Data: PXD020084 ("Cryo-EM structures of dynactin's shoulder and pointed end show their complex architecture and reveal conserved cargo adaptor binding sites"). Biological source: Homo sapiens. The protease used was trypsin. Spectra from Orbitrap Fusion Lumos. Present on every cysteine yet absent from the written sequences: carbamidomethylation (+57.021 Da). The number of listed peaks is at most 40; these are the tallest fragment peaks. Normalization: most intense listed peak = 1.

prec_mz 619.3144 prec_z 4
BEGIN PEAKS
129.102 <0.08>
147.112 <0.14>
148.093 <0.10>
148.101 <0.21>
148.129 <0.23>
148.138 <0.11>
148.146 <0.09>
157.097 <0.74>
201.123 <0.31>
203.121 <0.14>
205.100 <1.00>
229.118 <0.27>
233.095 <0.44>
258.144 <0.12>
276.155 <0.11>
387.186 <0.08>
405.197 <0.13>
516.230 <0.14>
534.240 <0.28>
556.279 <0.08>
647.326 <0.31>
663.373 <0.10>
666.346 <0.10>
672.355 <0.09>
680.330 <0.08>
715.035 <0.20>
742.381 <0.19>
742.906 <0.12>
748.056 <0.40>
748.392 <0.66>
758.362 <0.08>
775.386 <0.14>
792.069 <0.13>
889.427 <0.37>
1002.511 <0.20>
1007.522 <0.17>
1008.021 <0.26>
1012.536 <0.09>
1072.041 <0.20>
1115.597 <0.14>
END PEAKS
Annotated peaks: y1 at 147.112 | y2 at 276.155 | y3 at 405.197 | y4 at 534.240 | y5 at 647.326 | y6 at 775.386 | y7 at 889.427 | y8 at 1002.511 | y9 at 1115.597 | y11^2+ at 672.355 | y17^2+ at 1007.522 | y18^2+ at 1072.041 | y18^3+ at 715.035 | y19^3+ at 748.056 | b2 at 233.095 | b12^2+ at 680.330 | y1-H2O at 129.102 | y2-H2O at 258.144 | y3-H2O at 387.186 | y4-H2O at 516.230 | y6-NH3 at 758.362 | a2 at 205.100 | int. VE-CO at 201.123 | int. VE at 229.118 | y19^3+ M+1 at 748.392 | y17^2+ M+1 at 1008.021
Best candidate: TMVEAADREKVELLNQLEEEK, probability 0.99
PTMs: none
Error: -3.4 ppm
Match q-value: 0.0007
Species: Homo sapiens
Observed mass: 2473.228 Da
Order not fixed by the main ion series: T1-M2, A5-K10, V11-E12